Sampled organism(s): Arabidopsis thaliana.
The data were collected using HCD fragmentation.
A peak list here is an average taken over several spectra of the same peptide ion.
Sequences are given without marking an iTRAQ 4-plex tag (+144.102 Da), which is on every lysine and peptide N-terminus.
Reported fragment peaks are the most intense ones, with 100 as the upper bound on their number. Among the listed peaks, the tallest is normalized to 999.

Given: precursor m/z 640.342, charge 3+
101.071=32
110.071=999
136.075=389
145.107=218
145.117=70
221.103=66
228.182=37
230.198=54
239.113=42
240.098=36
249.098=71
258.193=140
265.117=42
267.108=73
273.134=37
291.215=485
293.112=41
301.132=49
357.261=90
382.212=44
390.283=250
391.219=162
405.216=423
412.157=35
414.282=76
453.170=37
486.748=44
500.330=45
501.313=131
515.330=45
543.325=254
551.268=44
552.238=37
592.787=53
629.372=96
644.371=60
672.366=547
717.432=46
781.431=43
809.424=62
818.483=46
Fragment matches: 110.071 imm(H), 672.366 b5+, 291.215 y1+, 405.216 b6++, 136.075 imm(Y), 543.325 b4+, 390.283 y2+, 145.107 cleaved tag, 258.193 b1+, 501.313 y3-NH3+, 629.372 y4-NH3+, 357.261 b2+, 414.282 b3+, 267.108 int. EH, 249.098 int. EH-H2O, 809.424 b6+, 644.371 a5+, 230.198 a1+, 592.787 b9-H2O++, 301.132 int. HY, 717.432 y5+, 818.483 y6+, 515.330 a4+, 500.330 y3-H2O+, 551.268 b8++, 486.748 b7++, 781.431 a6+, 265.117 int. YE-CO, 239.113 int. EH-CO, 293.112 int. YE, 273.134 int. HY-CO, 453.170 int. GEEH, 101.071 imm(Q)
Interpretation: IVGEEHYETAQQVK
Match probability: 99%
Mods: only the fixed ones | Formula: C79[13C]6H135N21[15N]2O27 | Cleavages seen: 11 of 13 | Source protein: ATP synthase subunit beta, chloroplastic (atpB, P19366) | Location: 379-392 | Residues whose order the peaks leave open: A10-Q12